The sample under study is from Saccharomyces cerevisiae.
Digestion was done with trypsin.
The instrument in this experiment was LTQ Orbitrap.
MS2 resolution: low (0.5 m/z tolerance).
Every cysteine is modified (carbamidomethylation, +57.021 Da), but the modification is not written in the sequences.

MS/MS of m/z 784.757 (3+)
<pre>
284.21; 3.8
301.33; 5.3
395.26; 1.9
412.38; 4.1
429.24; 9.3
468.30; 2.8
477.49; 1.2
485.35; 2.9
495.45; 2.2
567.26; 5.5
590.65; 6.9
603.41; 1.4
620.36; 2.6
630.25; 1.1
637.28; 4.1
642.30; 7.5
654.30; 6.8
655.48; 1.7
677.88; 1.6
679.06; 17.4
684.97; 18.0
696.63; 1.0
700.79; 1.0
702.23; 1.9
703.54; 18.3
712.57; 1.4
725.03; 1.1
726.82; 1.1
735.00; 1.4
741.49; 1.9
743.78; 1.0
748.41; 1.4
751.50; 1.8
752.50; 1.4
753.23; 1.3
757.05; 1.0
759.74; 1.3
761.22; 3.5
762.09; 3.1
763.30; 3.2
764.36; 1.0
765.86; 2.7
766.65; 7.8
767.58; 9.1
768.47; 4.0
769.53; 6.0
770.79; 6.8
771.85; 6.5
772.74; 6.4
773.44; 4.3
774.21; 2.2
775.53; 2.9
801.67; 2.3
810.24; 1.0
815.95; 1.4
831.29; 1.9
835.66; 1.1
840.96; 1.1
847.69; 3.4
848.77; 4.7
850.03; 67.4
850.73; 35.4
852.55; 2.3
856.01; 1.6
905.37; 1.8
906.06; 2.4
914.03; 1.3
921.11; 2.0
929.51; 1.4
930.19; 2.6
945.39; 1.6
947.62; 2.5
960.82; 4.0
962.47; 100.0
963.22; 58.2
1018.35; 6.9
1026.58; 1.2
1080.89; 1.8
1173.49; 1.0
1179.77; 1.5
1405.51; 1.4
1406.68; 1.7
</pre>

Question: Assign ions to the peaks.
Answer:
485.35: y9(2+)
590.65: y11(2+)
703.54: y13(2+)
801.67: y15(2+)
850.03: y16(2+)
567.26: y16(3+)
962.47: y18(2+)
642.30: y18(3+)
684.97: y19(3+)
301.33: b2
429.24: b3
654.30: b5
947.62: b8
679.06: y19-H2O(3+)
284.21: b2-NH3
412.38: b3-NH3
637.28: b5-NH3
655.48: b5+i

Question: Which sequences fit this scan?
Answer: WNQPQPPVPEPIAHLFPPGPK[Label:13C(6)]
Confidence: very strong

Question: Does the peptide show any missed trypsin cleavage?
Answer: No missed sites.